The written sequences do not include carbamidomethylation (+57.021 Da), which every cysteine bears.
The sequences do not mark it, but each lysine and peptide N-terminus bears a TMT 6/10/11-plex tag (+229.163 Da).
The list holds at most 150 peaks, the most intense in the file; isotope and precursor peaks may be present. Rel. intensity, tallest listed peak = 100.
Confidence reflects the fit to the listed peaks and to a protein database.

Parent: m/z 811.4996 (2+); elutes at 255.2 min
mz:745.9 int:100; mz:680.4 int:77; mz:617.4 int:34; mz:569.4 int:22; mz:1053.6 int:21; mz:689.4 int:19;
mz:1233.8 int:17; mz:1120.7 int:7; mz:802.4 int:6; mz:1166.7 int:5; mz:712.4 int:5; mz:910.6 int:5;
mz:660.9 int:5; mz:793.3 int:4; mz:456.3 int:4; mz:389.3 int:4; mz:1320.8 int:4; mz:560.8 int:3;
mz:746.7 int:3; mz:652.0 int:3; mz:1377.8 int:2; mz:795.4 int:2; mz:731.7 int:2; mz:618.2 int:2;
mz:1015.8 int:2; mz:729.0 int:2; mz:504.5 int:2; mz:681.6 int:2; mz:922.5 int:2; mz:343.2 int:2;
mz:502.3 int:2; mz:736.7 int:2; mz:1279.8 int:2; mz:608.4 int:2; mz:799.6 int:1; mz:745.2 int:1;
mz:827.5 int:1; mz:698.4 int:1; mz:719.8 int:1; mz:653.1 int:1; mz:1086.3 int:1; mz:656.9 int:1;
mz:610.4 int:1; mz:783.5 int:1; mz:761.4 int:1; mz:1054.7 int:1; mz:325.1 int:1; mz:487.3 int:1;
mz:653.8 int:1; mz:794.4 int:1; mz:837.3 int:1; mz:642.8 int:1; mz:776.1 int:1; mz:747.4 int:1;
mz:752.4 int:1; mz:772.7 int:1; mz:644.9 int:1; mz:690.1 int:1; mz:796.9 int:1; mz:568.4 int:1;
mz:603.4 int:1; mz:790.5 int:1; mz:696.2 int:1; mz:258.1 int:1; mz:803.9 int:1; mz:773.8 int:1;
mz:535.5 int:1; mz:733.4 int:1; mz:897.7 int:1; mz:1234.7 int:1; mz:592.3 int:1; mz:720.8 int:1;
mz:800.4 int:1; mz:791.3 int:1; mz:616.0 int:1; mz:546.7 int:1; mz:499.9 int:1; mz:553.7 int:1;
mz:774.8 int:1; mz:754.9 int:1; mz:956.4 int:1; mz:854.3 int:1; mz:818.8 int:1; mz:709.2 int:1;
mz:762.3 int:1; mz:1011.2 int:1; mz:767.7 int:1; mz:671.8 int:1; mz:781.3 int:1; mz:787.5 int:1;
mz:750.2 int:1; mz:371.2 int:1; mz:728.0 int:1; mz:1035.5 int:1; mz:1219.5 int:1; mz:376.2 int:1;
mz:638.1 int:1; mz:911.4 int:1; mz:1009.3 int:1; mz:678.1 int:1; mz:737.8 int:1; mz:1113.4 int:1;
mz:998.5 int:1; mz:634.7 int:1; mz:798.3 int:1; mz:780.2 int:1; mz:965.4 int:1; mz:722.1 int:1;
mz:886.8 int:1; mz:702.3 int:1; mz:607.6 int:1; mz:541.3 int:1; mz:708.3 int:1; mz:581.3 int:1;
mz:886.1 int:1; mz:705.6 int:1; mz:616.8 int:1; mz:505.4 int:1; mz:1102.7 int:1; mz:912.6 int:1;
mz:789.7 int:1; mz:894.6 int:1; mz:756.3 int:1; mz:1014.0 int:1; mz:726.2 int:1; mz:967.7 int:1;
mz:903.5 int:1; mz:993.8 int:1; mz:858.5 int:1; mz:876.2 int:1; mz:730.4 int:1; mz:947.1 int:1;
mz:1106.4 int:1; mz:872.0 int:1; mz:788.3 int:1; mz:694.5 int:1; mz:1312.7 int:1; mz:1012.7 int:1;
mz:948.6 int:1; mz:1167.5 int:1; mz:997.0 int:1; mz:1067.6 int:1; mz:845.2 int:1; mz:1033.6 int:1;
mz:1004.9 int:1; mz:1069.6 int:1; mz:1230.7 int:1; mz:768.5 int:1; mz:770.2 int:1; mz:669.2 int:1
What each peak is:
- 389.3: y4
- 456.3: b2
- 569.4: b3
- 712.4: y7
- 795.4: b5
- 802.4: precursor-18^2
- 910.6: b6
- 911.4: b6 13C
- 1053.6: y10
- 1054.7: y10 13C
- 1120.7: b8
- 1166.7: y11
- 1167.5: y11 13C
- 1233.8: b9
- 1234.7: b9 13C
- 1320.8: b10
- 1377.8: b11
Call: LLLPEDPLISGLL
ID confidence: 99%
Chemical formula: C74[13C]4H133N14[15N]O21
Precursor mass error: -3.6 ppm
Intensity explained: 23%
Bonds covered: 8 of 12
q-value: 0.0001
Source protein: Fatty acid synthase (Fasn, P12785)
Location: 1202-1214
Observed mass: 1620.985 Da
Order taken from the database: L1-L2, P4-E5, P7-L8

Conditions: Source species: Rattus norvegicus. Recorded for this sample: strain: Han Wistar (RjHan:WI); time: 12 weeks on diet; diet: CDAA and CSAA animals mixed in one TMT plex. Enzyme: trypsin. Tandem mass spectra were obtained on Orbitrap Fusion Lumos by means of CID fragmentation. Low-resolution MS/MS; allow 0.5 m/z on fragment masses.